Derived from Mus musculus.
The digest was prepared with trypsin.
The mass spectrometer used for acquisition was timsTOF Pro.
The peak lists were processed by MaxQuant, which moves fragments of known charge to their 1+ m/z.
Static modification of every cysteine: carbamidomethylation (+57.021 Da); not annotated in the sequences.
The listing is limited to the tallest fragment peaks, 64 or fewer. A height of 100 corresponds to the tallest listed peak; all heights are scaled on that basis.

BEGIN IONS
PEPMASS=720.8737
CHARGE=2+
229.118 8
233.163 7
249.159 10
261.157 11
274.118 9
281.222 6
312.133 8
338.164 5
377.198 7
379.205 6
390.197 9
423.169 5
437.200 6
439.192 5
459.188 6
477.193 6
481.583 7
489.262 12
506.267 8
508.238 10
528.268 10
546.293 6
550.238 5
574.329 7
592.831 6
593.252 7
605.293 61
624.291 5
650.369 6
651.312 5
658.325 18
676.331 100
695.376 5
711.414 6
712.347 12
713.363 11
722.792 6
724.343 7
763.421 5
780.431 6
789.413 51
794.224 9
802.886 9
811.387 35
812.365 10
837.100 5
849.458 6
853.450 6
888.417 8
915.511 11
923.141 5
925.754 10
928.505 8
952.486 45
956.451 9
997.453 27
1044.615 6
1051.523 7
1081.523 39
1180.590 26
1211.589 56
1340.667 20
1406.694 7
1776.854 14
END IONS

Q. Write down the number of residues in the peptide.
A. Residues: 12.

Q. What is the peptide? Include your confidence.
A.
1) FLVEYIAPMTEK [almost certain]

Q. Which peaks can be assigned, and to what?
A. 377.198 -> y3, 508.238 -> y4, 605.293 -> y5, 676.331 -> y6, 789.413 -> y7, 952.486 -> y8, 1081.523 -> y9, 1180.590 -> y10, 261.157 -> b2, 489.262 -> b4, 658.325 -> y6-H2O, 915.511 -> b8-H2O, 233.163 -> a2, 712.347 -> precursor-NH3^2, 229.118 -> int(VE), 459.188 -> int(PMTE)

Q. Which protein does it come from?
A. Procollagen-lysine,2-oxoglutarate 5-dioxygenase 1 (Plod1, Q9R0E2), residues 616 to 627; the same sequence is also encoded elsewhere (other genes: 1).

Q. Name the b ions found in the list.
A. b2 and b4.